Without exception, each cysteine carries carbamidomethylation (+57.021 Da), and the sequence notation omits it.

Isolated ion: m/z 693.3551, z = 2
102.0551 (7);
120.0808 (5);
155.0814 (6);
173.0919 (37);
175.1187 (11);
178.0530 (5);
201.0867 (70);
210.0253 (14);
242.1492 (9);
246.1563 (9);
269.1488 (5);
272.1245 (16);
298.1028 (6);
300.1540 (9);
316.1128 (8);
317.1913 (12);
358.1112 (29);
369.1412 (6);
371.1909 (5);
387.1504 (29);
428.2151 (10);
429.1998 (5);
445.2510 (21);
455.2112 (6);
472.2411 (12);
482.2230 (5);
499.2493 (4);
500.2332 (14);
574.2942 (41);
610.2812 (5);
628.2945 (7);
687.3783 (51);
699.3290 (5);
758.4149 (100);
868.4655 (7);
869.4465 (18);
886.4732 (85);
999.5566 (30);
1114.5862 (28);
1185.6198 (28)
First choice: AEADLQALEQAAR, 0.99
Modified residues: none; Precursor error: +0.7 ppm; Species: Pseudomonas aeruginosa; Neutral mass: 1384.696 Da; Specificity: one end was not made by the enzyme; Order not shown by the fragments: A1-E2
Fragment matches:
ion	m/z
Imm-E	102.0551
a2	173.0919
y1	175.1187
b2	201.0867
internal LQ	242.1492
y2	246.1563
b3	272.1245
internal EAD-18	298.1028
internal ADL	300.1540
internal EAD	316.1128
y3	317.1913
b4-18	369.1412
internal LEQ	371.1909
b4	387.1504
internal ADLQ	428.2151
internal EADL	429.1998
y4	445.2510
a5	472.2411
b5-18	482.2230
b5	500.2332
y5	574.2942
b6-18	610.2812
b6	628.2945
y6	687.3783
b7	699.3290
y7	758.4149
y8-18	868.4655
y8-17	869.4465
y8	886.4732
y9	999.5566
y10	1114.5862
y11	1185.6198

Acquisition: Taxonomy: Pseudomonas aeruginosa PAO1. The study asks how Pseudomonas aeruginosa changes its proteome when it senses siderophores made by other microbes (xenosiderophores). PAO1 was grown under iron starvation with or without different xenosiderophores, and cell lysates were analysed by shotgun proteomics in biological triplicates. Sample conditions: strain: PAO1; material: cell lysate; medium: iron-starvation medium. The protease here was trypsin. Spectra from Q Exactive.